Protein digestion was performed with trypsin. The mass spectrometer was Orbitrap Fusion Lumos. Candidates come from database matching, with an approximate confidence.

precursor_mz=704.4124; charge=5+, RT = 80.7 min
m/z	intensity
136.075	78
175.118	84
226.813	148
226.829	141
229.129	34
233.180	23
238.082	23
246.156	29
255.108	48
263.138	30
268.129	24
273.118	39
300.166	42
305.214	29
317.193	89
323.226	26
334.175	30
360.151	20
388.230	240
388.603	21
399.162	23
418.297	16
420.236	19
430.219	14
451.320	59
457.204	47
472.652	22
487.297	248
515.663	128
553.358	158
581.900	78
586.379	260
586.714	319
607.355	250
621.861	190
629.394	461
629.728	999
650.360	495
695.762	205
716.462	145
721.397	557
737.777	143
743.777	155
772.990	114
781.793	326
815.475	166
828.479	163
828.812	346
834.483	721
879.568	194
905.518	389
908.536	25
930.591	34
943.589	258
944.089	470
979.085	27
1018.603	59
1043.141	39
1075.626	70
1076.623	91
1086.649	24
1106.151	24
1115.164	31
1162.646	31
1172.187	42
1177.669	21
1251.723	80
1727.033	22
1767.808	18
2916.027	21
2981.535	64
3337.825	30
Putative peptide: (tmtpro)-RGVLK(tmtpro)PGVELVEPTSGNTGIALAYVAAAR 99%
Formula: C145[13C]14H267N39[15N]4O45
Monoisotopic mass: 3517.0277 Da
Error: -0.6 ppm
Intensity explained: 67%
Bond coverage: 17 of 28
Precursor neutral mass: 3517.026 Da
What each peak is:
m/z 629.728: b_12(3+)+i
m/z 834.483: y_8
m/z 721.397: y_7
m/z 650.360: y_6
m/z 944.089: b_12(2+)+i
m/z 629.394: b_12(3+)
m/z 905.518: y_9
m/z 586.714: b_11(3+)+i
m/z 586.379: b_11(3+)
m/z 943.589: b_12(2+)
m/z 487.297: y_5
m/z 388.230: y_4
m/z 553.358: b_10(3+)
m/z 515.663: b_9(3+)
m/z 772.990: b_9(2+)
m/z 1076.623: y_11+i
m/z 317.193: y_3
m/z 175.118: y_1
m/z 136.075: Imm-Y
m/z 581.900: b_5(2+)
m/z 1075.626: y_11
m/z 1018.603: y_10
m/z 255.108: int(GNT-H2O)
m/z 457.204: int(PTSGN)
m/z 300.166: y_3-NH3
m/z 273.118: int(GNT)
m/z 229.129: y_2-NH3
m/z 263.138: int(YV)
m/z 334.175: int(AYV)
m/z 305.214: whole tag
m/z 246.156: y_2
m/z 1106.151: b_16-NH3(2+)
m/z 472.652: b_8(3+)
m/z 360.151: int(TSGN)